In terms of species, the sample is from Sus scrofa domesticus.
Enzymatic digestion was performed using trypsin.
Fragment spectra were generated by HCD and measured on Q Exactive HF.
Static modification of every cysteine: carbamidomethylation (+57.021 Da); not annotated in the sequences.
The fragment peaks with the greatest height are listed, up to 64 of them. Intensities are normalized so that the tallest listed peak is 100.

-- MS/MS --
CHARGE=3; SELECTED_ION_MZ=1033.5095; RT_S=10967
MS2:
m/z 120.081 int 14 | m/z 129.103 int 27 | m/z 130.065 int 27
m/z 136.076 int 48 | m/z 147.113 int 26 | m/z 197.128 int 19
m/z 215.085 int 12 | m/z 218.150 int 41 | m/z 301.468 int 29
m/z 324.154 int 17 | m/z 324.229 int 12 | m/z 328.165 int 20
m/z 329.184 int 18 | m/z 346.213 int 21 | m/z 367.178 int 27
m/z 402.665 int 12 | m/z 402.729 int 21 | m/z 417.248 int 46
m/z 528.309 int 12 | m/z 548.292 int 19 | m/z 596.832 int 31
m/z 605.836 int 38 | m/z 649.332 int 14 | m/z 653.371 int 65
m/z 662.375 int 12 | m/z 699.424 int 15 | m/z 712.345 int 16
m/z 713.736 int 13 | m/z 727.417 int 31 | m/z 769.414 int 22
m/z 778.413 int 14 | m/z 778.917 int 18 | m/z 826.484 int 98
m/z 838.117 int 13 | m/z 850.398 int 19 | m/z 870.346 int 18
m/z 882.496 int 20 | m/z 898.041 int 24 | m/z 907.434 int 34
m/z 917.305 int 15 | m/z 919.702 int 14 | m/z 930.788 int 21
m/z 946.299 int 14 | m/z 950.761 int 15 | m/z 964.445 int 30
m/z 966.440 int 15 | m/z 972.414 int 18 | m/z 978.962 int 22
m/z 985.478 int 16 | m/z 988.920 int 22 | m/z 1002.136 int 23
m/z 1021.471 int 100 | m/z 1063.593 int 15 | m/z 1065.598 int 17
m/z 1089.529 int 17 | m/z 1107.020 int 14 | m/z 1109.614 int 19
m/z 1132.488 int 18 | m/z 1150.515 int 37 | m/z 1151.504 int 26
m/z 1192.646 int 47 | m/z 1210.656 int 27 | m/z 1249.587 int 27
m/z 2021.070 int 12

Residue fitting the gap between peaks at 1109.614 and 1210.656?
gap=101.042; residue=threonine (T); residue mass=101.048

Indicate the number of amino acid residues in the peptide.
The peptide has 30 residues.

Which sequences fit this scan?
VPLIGFAGAPWTLMTYMVEGGGSNTMAQAK 99%

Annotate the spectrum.
120.081 -> F immonium, 129.103 -> y1-H2O, 136.076 -> Y immonium, 147.113 -> y1, 197.128 -> b2, 218.150 -> y2, 324.229 -> int(PLI), 329.184 -> y3-NH3, 346.213 -> y3, 417.248 -> y4, 548.292 -> y5, 649.332 -> y6, 826.484 -> b9, 850.398 -> y8, 907.434 -> y9, 964.445 -> y10, 1021.471 -> y11, 1109.614 -> b11, 1132.488 -> y12-H2O, 1150.515 -> y12, 1192.646 -> b12-H2O, 1210.656 -> b12, 1249.587 -> y13

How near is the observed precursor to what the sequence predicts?
m/z calculated: 1033.5098. Resulting error: -0.3 ppm.